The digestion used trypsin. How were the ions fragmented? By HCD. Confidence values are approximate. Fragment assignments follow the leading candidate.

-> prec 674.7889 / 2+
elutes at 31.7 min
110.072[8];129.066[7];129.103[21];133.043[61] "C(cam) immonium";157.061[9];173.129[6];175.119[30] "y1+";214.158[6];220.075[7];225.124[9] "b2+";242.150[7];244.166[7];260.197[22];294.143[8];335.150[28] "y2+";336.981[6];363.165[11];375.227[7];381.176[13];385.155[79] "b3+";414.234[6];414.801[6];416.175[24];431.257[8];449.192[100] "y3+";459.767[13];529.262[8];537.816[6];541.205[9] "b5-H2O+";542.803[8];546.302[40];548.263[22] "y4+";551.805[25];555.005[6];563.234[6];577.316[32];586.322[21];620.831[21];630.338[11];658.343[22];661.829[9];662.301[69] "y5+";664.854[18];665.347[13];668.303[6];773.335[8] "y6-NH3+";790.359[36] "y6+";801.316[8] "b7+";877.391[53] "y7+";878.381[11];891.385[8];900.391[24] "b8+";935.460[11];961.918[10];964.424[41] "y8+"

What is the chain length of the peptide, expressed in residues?
The peptide has 11 residues.

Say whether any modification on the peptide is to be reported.
Yes, record cyclisation to pyroglutamate on the N-terminus, carbamidomethylation on C3 and carbamidomethylation on C10.

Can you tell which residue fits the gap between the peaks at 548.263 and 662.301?
Here the gap is 114.038, a match for asparagine (N) with its residue mass of 114.043.

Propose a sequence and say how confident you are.
[Gln->pyro-Glu]-QLC[Carbamidomethyl]SSQNVNC[Carbamidomethyl]R [0.99]